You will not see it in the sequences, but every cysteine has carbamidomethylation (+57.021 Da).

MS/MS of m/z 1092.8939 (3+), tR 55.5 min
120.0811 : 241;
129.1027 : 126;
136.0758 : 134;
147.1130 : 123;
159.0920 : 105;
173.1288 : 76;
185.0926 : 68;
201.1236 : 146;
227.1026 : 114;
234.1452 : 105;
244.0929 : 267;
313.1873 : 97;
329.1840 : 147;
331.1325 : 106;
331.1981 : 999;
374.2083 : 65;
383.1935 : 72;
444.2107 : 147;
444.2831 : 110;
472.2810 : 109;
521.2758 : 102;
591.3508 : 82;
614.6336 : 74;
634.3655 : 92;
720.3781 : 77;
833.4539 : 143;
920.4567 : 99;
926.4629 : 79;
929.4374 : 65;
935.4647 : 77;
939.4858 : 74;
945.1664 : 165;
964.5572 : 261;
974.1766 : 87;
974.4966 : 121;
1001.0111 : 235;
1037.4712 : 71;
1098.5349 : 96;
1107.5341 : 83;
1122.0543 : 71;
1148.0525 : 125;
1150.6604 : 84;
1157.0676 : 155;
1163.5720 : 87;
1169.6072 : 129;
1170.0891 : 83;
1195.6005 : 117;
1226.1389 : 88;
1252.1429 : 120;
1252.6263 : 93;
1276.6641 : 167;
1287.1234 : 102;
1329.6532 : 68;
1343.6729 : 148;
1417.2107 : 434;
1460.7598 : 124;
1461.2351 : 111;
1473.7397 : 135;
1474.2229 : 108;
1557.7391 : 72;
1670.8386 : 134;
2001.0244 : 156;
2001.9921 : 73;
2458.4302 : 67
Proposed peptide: AGDISPADVISHIPVLCEDHSVPYIFIPSK
Assignment confidence: 99%
Alternatives: nothing close
Chemical formula: C149H230N36O45S
Error: +1.9 ppm
Intensity explained: 68%
Bonds covered: 16 of 29
Taxon: Saccharomyces cerevisiae
Measured neutral mass: 3275.660 Da
Specificity: one end was not made by the enzyme
Order taken from the database: A1-D3, P6-V9, S11-H12, P14-H20, P23-Y24
Peak labels:
120.0811 : 241 "F immonium";
129.1027 : 126 "y1-H2O";
136.0758 : 134 "Y immonium";
147.1130 : 123 "y1";
159.0920 : 105 "unassigned";
173.1288 : 76 "IS-CO internal";
185.0926 : 68 "SP internal";
201.1236 : 146 "IS internal";
227.1026 : 114 "unassigned";
234.1452 : 105 "y2";
244.0929 : 267 "b3";
313.1873 : 97 "y3-H2O";
329.1840 : 147 "unassigned";
331.1325 : 106 "unassigned";
331.1981 : 999 "y3";
374.2083 : 65 "PYI internal";
383.1935 : 72 "PADV internal";
444.2107 : 147 "b5";
444.2831 : 110 "y4";
472.2810 : 109 "unassigned";
521.2758 : 102 "PYIF internal";
591.3508 : 82 "y5";
614.6336 : 74 "unassigned";
634.3655 : 92 "PYIFI internal";
720.3781 : 77 "unassigned";
833.4539 : 143 "unassigned";
920.4567 : 99 "unassigned";
926.4629 : 79 "unassigned";
929.4374 : 65 "unassigned";
935.4647 : 77 "unassigned";
939.4858 : 74 "b10";
945.1664 : 165 "unassigned";
964.5572 : 261 "y8";
974.1766 : 87 "unassigned";
974.4966 : 121 "unassigned";
1001.0111 : 235 "y17++";
1037.4712 : 71 "unassigned";
1098.5349 : 96 "b21-H2O++";
1107.5341 : 83 "b21++";
1122.0543 : 71 "unassigned";
1148.0525 : 125 "b22-H2O++";
1150.6604 : 84 "y10";
1157.0676 : 155 "b22++";
1163.5720 : 87 "b12";
1169.6072 : 129 "y20++";
1170.0891 : 83 "unassigned";
1195.6005 : 117 "unassigned";
1226.1389 : 88 "y21++";
1252.1429 : 120 "unassigned";
1252.6263 : 93 "unassigned";
1276.6641 : 167 "b13";
1287.1234 : 102 "b24++";
1329.6532 : 68 "unassigned";
1343.6729 : 148 "b25++";
1417.2107 : 434 "b26++";
1460.7598 : 124 "y26++";
1461.2351 : 111 "unassigned";
1473.7397 : 135 "b27++";
1474.2229 : 108 "unassigned";
1557.7391 : 72 "unassigned";
1670.8386 : 134 "unassigned";
2001.0244 : 156 "y17";
2001.9921 : 73 "unassigned";
2458.4302 : 67 "unassigned"

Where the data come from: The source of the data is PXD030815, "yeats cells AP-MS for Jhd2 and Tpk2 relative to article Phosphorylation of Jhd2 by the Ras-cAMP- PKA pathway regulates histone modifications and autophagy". The sample under study is from Saccharomyces cerevisiae. Sample details: material: affinity-purified protein complexes from cell lysate; medium: YPD rich medium; time: grown to OD600 1.0; extract: anti-FLAG or IgG bead affinity purification, on-bead trypsin digest. The peptides come from proteins digested with trypsin. The fragmentation method was HCD, and the measurements were made on Q Exactive HF.